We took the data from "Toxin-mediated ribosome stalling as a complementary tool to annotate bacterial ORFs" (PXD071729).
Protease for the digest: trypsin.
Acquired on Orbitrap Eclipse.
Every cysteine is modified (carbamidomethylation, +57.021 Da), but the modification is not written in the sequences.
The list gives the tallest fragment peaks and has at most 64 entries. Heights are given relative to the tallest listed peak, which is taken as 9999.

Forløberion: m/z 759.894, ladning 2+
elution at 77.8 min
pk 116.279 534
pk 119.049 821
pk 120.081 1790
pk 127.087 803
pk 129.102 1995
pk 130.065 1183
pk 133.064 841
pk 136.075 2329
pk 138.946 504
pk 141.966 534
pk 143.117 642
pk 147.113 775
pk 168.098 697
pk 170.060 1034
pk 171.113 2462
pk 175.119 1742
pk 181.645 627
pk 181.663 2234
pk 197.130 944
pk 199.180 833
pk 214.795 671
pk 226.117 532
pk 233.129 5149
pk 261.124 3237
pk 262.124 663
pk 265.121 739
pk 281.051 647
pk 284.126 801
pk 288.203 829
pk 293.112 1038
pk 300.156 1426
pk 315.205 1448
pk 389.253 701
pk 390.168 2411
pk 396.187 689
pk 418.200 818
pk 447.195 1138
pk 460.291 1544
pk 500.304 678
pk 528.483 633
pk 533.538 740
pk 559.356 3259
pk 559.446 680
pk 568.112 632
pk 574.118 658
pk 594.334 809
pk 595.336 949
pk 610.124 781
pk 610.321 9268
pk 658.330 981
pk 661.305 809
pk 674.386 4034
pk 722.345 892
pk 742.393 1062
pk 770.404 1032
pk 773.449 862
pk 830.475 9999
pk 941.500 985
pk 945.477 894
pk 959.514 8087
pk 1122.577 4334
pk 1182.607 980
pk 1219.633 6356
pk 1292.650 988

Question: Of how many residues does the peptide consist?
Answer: Length: 14 residues.

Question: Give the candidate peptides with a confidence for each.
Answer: IGEPYEGVDVATIR (high, 99%)

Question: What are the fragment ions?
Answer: 136.075 (immonium Y), 143.117 (a2), 171.113 (b2), 175.119 (y1), 233.129 (int PY-CO), 261.124 (int PY), 265.121 (int YE-CO), 284.126 (int GEP), 288.203 (y2), 293.112 (int YE), 300.156 (b3), 389.253 (y3), 390.168 (int EPY), 460.291 (y4), 559.356 (y5), 610.321 (y11++), 674.386 (y6), 773.449 (y7), 830.475 (y8), 941.500 (y9-H2O), 959.514 (y9), 1122.577 (y10), 1219.633 (y11)

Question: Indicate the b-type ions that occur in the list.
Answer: b2 and b3.

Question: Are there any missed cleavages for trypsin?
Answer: No, none.